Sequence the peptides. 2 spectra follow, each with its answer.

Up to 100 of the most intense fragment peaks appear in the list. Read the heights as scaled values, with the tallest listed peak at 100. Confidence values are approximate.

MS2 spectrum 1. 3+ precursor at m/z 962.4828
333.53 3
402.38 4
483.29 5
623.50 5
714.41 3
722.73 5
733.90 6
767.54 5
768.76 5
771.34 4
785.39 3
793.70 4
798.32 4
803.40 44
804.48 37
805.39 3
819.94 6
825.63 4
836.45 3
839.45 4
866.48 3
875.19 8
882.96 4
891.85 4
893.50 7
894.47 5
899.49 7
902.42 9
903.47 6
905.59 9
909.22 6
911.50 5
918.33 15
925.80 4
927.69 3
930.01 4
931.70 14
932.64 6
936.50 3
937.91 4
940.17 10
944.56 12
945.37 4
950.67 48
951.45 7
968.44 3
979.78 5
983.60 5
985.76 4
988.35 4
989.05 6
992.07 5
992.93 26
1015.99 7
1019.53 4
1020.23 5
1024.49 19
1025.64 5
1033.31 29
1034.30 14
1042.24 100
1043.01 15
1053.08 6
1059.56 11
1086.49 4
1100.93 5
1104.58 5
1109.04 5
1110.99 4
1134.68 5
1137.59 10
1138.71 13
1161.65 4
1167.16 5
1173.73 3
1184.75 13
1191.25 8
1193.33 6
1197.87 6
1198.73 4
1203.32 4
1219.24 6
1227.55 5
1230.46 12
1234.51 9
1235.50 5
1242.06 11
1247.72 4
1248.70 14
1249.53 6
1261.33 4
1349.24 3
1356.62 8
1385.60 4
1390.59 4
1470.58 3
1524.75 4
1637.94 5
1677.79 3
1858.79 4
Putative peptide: GNPTIEADIILNDGTIGSAMVPSGASTGAR
Estimated probability: 0.90
Peaks accounted for: [(483.29, "b5+"), (785.39, "y9-H2O+"), (798.32, "b8+"), (803.40, "y9+"), (875.19, "y19++"), (893.50, "b9-H2O+"), (902.42, "y10+"), (903.47, "y10+ M+1"), (911.50, "b9+"), (918.33, "b19-H2O++ or b19-NH3++"), (931.70, "y20++"), (992.93, "b20++"), (1024.49, "b10+"), (1025.64, "b10+ M+1"), (1033.31, "b21-H2O++ or y11+"), (1042.24, "b21++"), (1086.49, "y12-H2O+"), (1104.58, "y12+"), (1137.59, "b11+"), (1230.46, "y14-H2O+"), (1234.51, "b12-NH3+"), (1235.50, "b12-NH3+ M+1"), (1242.06, "b26++"), (1248.70, "y14+"), (1249.53, "y14+ M+1"), (1356.62, "b29++"), (1524.75, "b15+"), (1637.94, "b16+"), (1677.79, "b17-NH3+")]

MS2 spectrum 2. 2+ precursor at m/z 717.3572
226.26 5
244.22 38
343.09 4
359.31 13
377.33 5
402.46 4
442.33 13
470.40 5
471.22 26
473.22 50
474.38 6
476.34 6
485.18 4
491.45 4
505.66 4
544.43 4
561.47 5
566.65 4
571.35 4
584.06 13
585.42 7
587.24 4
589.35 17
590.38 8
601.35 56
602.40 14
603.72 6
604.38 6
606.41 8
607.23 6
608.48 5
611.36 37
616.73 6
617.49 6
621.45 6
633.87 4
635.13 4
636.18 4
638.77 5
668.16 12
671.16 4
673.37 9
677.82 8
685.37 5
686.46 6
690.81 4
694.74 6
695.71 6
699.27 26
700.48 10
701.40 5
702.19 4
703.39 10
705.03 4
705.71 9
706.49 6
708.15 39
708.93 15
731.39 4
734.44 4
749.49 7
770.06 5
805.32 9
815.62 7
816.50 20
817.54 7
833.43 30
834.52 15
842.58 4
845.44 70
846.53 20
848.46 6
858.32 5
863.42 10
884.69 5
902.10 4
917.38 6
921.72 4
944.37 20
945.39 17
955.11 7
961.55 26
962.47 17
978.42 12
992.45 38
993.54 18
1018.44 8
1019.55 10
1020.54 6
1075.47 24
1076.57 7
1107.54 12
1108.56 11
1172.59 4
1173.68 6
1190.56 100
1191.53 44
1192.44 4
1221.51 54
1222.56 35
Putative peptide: VINDFMIQGGDPK
Estimated probability: 0.99
Peaks accounted for: [(226.26, "y2-H2O+"), (244.22, "y2+"), (359.31, "y3+"), (442.33, "b4+"), (473.22, "y5+"), (474.38, "y5+ M+1"), (571.35, "b5-H2O+"), (589.35, "b5+"), (590.38, "b5+ M+1"), (601.35, "y6+"), (602.40, "y6+ M+1"), (611.36, "y11++"), (668.16, "y12++"), (703.39, "b6-NH3+"), (708.15, "prec-H2O++"), (816.50, "b7-NH3+"), (817.54, "b7-NH3+ M+1"), (833.43, "b7+"), (834.52, "b7+ M+1"), (845.44, "y8+"), (846.53, "y8+ M+1"), (961.55, "b8+"), (962.47, "b8+ M+1"), (992.45, "y9+"), (993.54, "y9+ M+1"), (1018.44, "b9+"), (1075.47, "b10+"), (1076.57, "b10+ M+1"), (1107.54, "y10+"), (1108.56, "y10+ M+1"), (1172.59, "b11-H2O+"), (1190.56, "b11+"), (1191.53, "b11+ M+1"), (1221.51, "y11+"), (1222.56, "y11+ M+1")]

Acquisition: Species in the dataset: Bathymodiolus thermophilus and Bathymodiolus azoricus. The sample: material: gill tissue. The digest was prepared with trypsin. Expect fragment mass errors of up to 0.5 m/z.